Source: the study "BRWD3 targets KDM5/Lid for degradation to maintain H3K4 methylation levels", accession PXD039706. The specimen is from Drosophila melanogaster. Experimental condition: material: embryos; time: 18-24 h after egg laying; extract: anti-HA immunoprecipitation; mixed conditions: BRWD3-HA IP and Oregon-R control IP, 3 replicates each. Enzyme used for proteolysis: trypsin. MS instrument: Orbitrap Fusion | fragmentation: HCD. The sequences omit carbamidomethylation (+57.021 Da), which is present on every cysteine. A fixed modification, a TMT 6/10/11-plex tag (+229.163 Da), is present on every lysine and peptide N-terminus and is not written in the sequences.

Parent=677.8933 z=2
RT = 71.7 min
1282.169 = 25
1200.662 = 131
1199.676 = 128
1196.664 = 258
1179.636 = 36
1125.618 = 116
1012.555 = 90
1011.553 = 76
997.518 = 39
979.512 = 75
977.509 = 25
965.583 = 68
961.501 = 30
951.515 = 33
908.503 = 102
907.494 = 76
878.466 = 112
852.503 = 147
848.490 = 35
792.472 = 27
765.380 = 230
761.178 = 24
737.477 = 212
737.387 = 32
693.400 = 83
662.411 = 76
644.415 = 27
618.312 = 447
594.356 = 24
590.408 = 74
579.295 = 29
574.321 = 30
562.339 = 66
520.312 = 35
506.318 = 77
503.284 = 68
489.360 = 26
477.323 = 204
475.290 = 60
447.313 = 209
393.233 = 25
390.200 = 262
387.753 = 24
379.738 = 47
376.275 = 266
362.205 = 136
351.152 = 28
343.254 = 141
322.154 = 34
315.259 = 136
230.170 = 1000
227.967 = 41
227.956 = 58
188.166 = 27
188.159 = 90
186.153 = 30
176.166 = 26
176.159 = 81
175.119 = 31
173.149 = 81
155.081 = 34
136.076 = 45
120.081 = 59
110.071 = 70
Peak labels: y1 +K at 376.275; y2 +T at 477.323; y3 +L at 590.408; y4 +F at 737.477; y5 +D at 852.503; y6 +I at 965.583; b1 +C at 390.200; b2 +I at 503.284; b3 +D at 618.312; b4 +F at 765.380; b5 +L at 878.466; b6 +T at 979.512; b6-H2O at 961.501; a1 at 362.205; a2 at 475.290; a4 at 737.387; a6 at 951.515; Imm-F at 120.081; cleaved tag at 230.170
Sequence: CIDFLTK (prob. 0.99)
Modified residues: only the fixed ones; Elemental formula: C56[13C]8H105N11[15N]2O16S; Calculated mass: 1353.7732 Da; Mass error: -0.9 ppm; Matched intensity: 55%; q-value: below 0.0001; Protein: Transmembrane GTPase Marf (Marf, Q7YU24); Location: 321-327; Organism: Drosophila melanogaster